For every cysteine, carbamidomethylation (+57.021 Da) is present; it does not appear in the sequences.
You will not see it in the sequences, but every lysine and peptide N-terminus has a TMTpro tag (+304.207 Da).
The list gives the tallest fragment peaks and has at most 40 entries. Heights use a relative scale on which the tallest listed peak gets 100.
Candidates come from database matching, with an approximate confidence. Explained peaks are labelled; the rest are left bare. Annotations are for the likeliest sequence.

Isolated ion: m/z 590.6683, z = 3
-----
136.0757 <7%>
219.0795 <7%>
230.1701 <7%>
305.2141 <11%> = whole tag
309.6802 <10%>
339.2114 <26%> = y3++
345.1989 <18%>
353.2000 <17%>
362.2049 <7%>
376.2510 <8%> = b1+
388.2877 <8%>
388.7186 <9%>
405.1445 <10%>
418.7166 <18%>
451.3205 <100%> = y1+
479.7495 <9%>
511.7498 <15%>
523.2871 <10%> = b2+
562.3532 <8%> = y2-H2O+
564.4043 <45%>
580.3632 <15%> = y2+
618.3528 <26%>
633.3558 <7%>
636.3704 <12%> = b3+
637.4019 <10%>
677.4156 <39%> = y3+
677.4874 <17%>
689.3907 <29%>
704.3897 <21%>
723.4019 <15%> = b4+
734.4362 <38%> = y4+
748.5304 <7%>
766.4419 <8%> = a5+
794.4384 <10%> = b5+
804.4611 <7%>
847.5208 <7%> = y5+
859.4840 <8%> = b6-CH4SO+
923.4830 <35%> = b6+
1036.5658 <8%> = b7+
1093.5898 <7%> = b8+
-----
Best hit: AM[Oxidation]LSAELGPEK
Match confidence: almost certain
PTMs: oxidation on M2
Chemical formula: C65[13C]14H134N14[15N]4O24S
Intensity explained: 54%
From protein: Ras and Rab interactor 1 (Rin1, Q921Q7)
Residues: 400-410
Protein's organism: Mus musculus

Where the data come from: Organism(s): Mus musculus. The sample: extract: streptavidin-enriched biotinylated proteins; fraction: fraction 6. The protease used was trypsin. Fragmentation method: HCD.